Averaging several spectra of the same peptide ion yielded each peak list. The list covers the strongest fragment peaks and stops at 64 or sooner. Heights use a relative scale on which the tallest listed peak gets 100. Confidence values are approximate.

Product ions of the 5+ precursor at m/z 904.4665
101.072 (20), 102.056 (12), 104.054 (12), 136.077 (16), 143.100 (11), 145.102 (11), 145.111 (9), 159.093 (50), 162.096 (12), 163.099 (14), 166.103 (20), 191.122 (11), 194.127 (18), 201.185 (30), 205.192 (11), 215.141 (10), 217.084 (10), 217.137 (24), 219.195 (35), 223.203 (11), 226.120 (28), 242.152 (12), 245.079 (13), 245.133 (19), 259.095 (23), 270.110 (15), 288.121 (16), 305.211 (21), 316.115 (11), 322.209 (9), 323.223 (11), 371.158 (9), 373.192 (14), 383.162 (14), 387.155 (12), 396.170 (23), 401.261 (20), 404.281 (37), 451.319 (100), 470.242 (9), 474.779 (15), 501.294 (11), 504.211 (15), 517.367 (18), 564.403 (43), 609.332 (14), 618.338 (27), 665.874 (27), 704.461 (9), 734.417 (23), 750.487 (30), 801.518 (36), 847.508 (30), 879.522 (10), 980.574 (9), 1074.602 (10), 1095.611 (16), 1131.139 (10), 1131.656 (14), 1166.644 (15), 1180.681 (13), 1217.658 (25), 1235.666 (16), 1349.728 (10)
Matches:
1. [iTRAQ8plex]-VLC[Carbamidomethyl]GITADTIMLQPFPQYDASQVDEAALADTEWLK[iTRAQ8plex]: 90%
PTMs: an iTRAQ 8-plex tag on the N-terminus, carbamidomethylation on C3 and an iTRAQ 8-plex tag on K35
Monoisotopic mass: 4517.2960 Da
Bond coverage: 12 of 34
Source protein: Valine--tRNA ligase (valS, P07118)
Organism: Escherichia coli
What each peak is: 451.319 (y1 +K[iTRAQ8plex]), 564.403 (y2 +L), 750.487 (y3 +W), 879.522 (y4 +E), 980.574 (y5 +T), 1095.611 (y6 +D), 1166.644 (y7 +A), 404.281 (b1 +[iTRAQ8plex]-V), 517.367 (b2 +L), 734.417 (b4 +C[Carbamidomethyl]G), 847.508 (b5 +I), 1235.666 (b9), 1217.658 (b9-H2O), 270.110 (int TAD-H2O), 288.121 (int TAD), 316.115 (int DEA), 373.192 (int MLQ), 387.155 (int DEAA), 470.242 (int MLQP), 504.211 (int PQYD), 101.072 (imm(Q)), 102.056 (imm(E)), 104.054 (imm(M)), 136.077 (imm(Y)), 159.093 (imm(W)), 305.211 (cleaved tag)

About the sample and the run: In terms of species, the sample is from Escherichia coli. Ions fragmented via HCD.